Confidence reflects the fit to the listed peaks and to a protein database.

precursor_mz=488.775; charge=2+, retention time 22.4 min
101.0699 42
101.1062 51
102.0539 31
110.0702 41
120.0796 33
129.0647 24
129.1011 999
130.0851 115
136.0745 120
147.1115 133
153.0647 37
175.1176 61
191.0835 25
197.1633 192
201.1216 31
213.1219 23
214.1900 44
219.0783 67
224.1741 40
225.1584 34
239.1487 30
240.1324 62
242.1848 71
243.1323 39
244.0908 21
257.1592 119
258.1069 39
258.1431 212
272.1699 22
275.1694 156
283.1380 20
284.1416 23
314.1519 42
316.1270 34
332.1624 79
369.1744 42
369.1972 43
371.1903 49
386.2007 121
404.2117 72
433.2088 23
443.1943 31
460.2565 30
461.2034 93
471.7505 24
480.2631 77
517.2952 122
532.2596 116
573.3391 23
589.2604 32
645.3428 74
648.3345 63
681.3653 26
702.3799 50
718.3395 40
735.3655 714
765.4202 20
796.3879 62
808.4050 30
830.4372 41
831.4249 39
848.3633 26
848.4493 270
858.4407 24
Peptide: KISMLEQK, 0.99
Mods: none
Elemental formula: C42H77N11O13S
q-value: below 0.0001
Measured neutral mass: 975.535 Da
Assignments:
- 101.07: imm Q
- 101.11: a(1)
- 102.05: imm E
- 129.10: y(1)-H2O
- 130.09: y(1)-NH3
- 147.11: y(1)
- 191.08: internal SM-CO
- 201.12: internal IS
- 214.19: a(2)
- 219.08: internal SM
- 224.17: b(2)-H2O
- 225.16: b(2)-NH3
- 242.18: b(2)
- 243.13: internal LE
- 257.16: y(2)-H2O
- 258.11: internal EQ
- 258.14: y(2)-NH3
- 275.17: y(2)
- 314.15: internal ISM-H2O
- 332.16: internal ISM
- 371.19: internal LEQ
- 386.20: y(3)-H2O
- 404.21: y(3)
- 460.26: b(4)
- 461.20: internal SMLE
- 480.26: parent-NH3++
- 517.30: y(4)
- 573.34: b(5)
- 648.33: y(5)
- 702.38: b(6)
- 718.34: y(6)-NH3
- 735.37: y(6)
- 830.44: b(7)
- 831.42: y(7)-NH3
- 848.45: y(7)

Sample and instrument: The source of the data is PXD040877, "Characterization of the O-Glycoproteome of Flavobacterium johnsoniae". This one is from Flavobacterium johnsoniae UW101. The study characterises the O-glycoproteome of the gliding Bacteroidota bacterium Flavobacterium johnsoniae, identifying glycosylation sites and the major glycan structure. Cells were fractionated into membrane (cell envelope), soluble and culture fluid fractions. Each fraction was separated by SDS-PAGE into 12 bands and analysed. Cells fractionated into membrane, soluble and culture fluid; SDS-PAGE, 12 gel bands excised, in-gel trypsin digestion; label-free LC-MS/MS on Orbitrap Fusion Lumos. Protease for the digest: trypsin. MS used: Orbitrap Fusion Lumos.